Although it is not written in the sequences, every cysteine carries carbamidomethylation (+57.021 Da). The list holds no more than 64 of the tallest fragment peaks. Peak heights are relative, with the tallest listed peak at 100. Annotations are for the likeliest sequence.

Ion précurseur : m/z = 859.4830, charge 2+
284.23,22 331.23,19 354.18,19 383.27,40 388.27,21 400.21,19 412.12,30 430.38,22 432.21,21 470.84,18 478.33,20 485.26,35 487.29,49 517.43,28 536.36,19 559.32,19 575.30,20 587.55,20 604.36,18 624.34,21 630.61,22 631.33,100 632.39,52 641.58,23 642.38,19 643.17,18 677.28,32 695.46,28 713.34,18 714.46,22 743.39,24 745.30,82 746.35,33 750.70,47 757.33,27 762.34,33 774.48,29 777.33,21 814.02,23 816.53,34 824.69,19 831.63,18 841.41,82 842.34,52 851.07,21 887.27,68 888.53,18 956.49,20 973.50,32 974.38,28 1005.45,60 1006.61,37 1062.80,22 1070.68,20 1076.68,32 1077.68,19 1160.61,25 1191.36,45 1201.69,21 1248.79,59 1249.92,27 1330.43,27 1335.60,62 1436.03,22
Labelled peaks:
mz,ion
331.23,y3 +LAK
388.27,y4 +G
487.29,y5 +V
631.33,y7 +GS
745.30,y8 +N
1005.45,y10 +FI
1076.68,y11 +A
1191.36,y12 +D
1248.79,y13 +G
1335.60,y14 +S
774.48,y16^2 +IV
284.23,b3 +GLI
383.27,b4 +V
713.34,b8
973.50,b10 +FI
624.34,b7-18
695.46,b8-18
632.39,y7+i
746.35,y8+i
1006.61,y10+i
1077.68,y11+i
1249.92,y13+i
Leading candidate: GLIVSGDAFINGSVGLAK
Assignment confidence: 99%
Modifications: none | Monoisotopic mass: 1716.9410 Da | Precursor mass error: +6.1 ppm | Share of listed intensity explained: 44% | Bonds covered: 12 of 17 | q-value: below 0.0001 | Taxon: Escherichia coli | Residues whose order the peaks leave open: G1-L2, F9-I10, G12-S13, L16-K18

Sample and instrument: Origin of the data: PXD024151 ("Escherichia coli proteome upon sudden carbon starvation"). The sample derives from Escherichia coli. Conditions of this sample: material: cells. Digestion enzyme: trypsin. Mass spectrometer: LTQ Orbitrap Elite. Fragmentation method: CID. Fragment m/z values are accurate only to about 0.5.